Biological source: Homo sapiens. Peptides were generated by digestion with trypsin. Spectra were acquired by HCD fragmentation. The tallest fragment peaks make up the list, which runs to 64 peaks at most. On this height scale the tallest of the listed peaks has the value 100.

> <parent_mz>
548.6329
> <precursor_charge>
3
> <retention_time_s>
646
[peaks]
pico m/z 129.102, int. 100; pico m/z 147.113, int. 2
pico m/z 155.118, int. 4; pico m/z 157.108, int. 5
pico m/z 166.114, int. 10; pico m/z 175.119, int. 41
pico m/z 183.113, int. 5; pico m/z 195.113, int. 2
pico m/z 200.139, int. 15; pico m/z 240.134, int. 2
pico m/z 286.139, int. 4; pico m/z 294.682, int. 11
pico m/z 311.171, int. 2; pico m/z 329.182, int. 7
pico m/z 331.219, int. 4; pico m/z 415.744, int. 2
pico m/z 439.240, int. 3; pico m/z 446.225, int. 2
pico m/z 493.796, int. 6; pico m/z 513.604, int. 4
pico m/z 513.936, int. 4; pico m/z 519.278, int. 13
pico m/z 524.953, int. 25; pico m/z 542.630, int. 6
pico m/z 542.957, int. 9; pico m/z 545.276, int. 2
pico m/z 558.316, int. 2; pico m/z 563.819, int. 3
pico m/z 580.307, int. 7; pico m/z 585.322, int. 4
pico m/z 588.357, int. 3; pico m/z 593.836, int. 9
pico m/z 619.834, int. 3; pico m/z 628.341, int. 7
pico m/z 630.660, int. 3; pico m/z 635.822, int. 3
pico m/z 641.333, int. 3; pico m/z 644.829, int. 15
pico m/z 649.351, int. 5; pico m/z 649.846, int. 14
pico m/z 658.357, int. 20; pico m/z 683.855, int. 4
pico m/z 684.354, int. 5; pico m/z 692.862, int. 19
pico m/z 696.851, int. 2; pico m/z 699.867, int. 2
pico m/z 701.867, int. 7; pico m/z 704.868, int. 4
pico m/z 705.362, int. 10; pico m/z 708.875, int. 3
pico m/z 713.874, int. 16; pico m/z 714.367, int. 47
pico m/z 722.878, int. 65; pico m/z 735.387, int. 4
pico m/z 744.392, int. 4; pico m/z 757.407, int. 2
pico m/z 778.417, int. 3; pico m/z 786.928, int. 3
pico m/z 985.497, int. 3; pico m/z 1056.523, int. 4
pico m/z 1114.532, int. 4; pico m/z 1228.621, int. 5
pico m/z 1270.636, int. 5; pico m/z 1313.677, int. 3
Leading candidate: AKEEAERLEKERR
Estimated confidence: very strong
Share of listed intensity explained: 57%
Bond coverage: 10 of 12
Organism: Homo sapiens
Precursor neutral mass: 1642.877 Da
Stretches of unproven order: L8-E9, K10-E11
Fragment assignments: 722.878 [y11 2+]; 714.367 [y11-NH3 2+]; 175.119 [y1]; 524.953 [y12 3+]; 658.357 [y10 2+]; 713.874 [y11-H2O 2+]; 200.139 [b2]; 649.846 [y10-NH3 2+]; 294.682 [y4 2+]; 166.114 [y2 2+]; 593.836 [y9 2+]; 542.957 [parent-NH3 3+]; 329.182 [b3]; 542.630 [parent-H2O 3+]; 493.796 [y7 2+]; 649.351 [y10-H2O 2+]; 183.113 [b2-NH3]; 157.108 [y1-H2O]; 585.322 [y9-NH3 2+]; 1056.523 [b9]; 735.387 [b12 2+]; 331.219 [y2]; 588.357 [y4]; 1313.677 [b11]; 778.417 [y12-NH3 2+]; 786.928 [y12 2+]; 439.240 [y10 3+]; 558.316 [y8 2+]; 311.171 [b3-H2O]; 415.744 [y6 2+]